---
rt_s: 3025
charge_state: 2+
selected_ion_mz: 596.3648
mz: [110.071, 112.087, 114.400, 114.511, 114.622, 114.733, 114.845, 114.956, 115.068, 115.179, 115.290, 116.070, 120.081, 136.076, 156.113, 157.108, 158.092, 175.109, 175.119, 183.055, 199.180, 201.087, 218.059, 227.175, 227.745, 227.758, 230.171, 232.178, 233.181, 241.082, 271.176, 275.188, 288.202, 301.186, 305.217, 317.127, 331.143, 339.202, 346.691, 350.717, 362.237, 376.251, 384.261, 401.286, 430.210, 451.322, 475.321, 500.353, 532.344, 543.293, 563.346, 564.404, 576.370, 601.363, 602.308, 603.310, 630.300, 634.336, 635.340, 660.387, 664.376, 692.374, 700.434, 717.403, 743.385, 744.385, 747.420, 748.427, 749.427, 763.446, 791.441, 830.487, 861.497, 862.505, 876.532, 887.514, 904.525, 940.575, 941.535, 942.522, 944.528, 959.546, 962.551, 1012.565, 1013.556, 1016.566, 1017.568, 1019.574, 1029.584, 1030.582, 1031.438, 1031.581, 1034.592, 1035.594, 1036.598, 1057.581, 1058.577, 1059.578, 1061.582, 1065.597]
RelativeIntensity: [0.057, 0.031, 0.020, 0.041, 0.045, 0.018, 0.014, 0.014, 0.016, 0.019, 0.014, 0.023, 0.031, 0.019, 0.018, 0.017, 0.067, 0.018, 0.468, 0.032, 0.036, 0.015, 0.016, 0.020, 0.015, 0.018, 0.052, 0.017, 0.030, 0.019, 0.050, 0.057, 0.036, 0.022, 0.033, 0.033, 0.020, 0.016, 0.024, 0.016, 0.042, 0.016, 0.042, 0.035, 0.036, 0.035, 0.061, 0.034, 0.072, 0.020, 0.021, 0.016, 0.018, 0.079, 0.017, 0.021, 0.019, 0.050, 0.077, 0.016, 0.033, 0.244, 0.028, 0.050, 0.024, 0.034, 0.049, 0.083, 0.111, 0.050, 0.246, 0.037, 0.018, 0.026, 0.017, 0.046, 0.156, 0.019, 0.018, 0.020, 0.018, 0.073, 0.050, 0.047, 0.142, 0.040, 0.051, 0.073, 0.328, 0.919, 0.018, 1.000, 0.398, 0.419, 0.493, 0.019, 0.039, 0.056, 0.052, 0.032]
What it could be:
1. [TMTpro]-GLGC[Carbamidomethyl]VLIR - 99%
Formula: C46[13C]7H95N13[15N]2O13S
Explained intensity: 25%
Protein match: Adenine phosphoribosyltransferase (APRT, P07741)
Position in protein: 80-87
Organism: Homo sapiens
Neutral mass: 1190.715 Da
Specificity: one end was not made by the enzyme
Ion assignments:
y1: 175.12
y2: 288.20
y3: 401.29
y4: 500.35
y5: 660.39
y6: 717.40
y7: 830.49
b1: 362.24
b2: 475.32
b3: 532.34
b4: 692.37
b5: 791.44
b6: 904.53
y1-H2O: 157.11
y1-NH3: 158.09
y2-NH3: 271.18
y3-NH3: 384.26
a4: 664.38
a5: 763.45
a6: 876.53
internal GC[Carbamidomethyl]V: 317.13
internal LGC[Carbamidomethyl]: 331.14
internal LGC[Carbamidomethyl]V: 430.21
immonium R-NH3: 112.09
tag ion: 305.22

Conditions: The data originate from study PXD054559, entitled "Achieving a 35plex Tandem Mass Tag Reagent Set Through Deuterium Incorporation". Taxon: Homo sapiens. Conditions of this sample: material: cells. The digesting enzyme was trypsin. Fragmented by HCD.